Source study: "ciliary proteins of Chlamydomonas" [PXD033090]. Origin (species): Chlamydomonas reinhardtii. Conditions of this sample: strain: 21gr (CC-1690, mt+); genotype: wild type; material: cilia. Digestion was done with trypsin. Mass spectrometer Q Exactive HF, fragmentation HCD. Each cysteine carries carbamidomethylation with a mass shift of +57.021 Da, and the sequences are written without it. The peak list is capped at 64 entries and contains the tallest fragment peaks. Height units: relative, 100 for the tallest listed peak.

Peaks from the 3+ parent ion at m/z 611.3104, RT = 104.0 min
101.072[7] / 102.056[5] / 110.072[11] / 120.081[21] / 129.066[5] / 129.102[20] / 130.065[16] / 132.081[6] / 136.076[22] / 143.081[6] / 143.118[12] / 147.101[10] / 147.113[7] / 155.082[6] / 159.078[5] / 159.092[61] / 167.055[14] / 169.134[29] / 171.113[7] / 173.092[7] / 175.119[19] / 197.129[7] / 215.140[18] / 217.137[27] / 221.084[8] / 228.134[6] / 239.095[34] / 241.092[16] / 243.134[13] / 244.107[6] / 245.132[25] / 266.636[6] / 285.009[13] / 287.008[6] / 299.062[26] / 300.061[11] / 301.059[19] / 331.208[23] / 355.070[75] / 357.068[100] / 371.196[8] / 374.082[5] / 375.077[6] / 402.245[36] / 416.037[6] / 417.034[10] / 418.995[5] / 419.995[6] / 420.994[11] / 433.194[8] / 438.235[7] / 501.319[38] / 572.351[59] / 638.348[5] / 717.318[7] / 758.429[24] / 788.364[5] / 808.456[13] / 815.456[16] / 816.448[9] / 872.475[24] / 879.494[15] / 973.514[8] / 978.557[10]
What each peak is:
175.119 y1
331.208 y3
402.245 y4
501.319 y5
572.351 y6
758.429 y7
815.456 y8
872.475 y9
973.514 y10
243.134 b2
371.196 b3
717.318 b6
788.364 b7
215.140 a2
228.134 int(VAG)
101.072 imm Q
102.056 imm E
159.092 imm W
Candidate sequences:
- LEQCSVAATGGWAVAGVR - almost certain
Modifications: only the fixed ones; Chemical formula: C78H126N24O25S; Theoretical neutral mass: 1830.9047 Da; Intensity explained: 35%